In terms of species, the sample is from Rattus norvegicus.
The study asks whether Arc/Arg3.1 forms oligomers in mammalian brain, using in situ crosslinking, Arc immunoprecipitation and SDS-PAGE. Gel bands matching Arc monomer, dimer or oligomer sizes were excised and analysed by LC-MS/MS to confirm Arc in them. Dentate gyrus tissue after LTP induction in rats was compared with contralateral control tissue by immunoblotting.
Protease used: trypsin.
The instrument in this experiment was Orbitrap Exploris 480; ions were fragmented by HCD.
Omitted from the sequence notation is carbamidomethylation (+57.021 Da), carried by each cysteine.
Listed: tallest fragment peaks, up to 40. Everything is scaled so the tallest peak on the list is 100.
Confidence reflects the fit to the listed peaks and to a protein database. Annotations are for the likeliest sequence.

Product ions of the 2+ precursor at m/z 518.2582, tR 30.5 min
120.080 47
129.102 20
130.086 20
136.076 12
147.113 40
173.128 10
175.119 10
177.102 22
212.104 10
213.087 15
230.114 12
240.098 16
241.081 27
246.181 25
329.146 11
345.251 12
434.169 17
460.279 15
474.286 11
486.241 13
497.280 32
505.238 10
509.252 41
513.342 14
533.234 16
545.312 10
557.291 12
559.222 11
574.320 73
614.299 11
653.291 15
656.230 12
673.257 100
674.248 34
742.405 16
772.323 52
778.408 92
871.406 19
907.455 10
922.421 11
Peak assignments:
b6-18	673.257
y7	778.408
y5	574.320
b7-18	772.323
imm. F	120.080
precursor-18^2	509.252
y1	147.113
b6-17	674.248
b2-17	241.081
y2	246.181
y1-17	130.086
y1-18	129.102
b8-18	871.406
internal-GFND	434.169
b2-18	240.098
y4	460.279
y5-17	557.291
a2	230.114
y3	345.251
b5-17	559.222
internal-NDV	329.146
y8	907.455
Best candidate: QEGFNDVVK
Match probability: 99%
Runners-up: n/a
Formula: C45H70N12O16 | Calculated mass: 1034.5033 Da | Precursor error: -1.4 ppm | Matched intensity: 74% | Bond coverage: 7 of 8 | From protein: Glutamyl-tRNA(Gln) amidotransferase subunit A, mitochondrial (Qrsl1, Q5FWT5) | Residues: 363-371 | Observed mass: 1034.502 Da